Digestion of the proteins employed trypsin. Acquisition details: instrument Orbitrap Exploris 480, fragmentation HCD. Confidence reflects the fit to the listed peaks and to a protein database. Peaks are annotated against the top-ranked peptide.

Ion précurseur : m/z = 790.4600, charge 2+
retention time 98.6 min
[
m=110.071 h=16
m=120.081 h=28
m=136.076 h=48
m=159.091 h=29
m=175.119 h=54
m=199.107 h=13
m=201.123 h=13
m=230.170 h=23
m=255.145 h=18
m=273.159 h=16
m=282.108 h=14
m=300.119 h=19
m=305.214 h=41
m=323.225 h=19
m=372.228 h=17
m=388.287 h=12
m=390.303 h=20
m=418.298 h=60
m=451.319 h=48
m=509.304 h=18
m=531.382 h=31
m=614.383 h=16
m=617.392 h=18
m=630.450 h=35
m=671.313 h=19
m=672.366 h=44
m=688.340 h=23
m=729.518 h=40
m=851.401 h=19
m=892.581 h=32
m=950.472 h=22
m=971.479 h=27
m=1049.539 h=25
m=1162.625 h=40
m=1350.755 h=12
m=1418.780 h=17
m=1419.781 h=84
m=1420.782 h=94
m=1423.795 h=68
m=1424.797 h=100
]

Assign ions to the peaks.
175.119: y1, 688.340: y5, 851.401: y6, 950.472: y7, 1049.539: y8, 1162.625: y9, 418.298: b1, 531.382: b2, 630.450: b3, 729.518: b4, 892.581: b5, 671.313: y5-NH3, 390.303: a1, 136.076: imm. Y, 159.091: imm. W, 305.214: tag ion

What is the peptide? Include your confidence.
[+304.2071]-LLVVYPWTQ[+0.9840]R [95%]

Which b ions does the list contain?
b1, b2, b3, b4 and b5.

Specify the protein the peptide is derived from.
Hemoglobin subunit delta (HBD, P02042), residues 32 to 41 (not unique: other genes encoding it, 6).

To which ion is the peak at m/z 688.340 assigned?
Ion y5 is the peak at m/z 688.340: the last 5 residues (PWTQR), charge 1+.

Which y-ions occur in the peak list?
y1, y5, y6, y7, y8 and y9.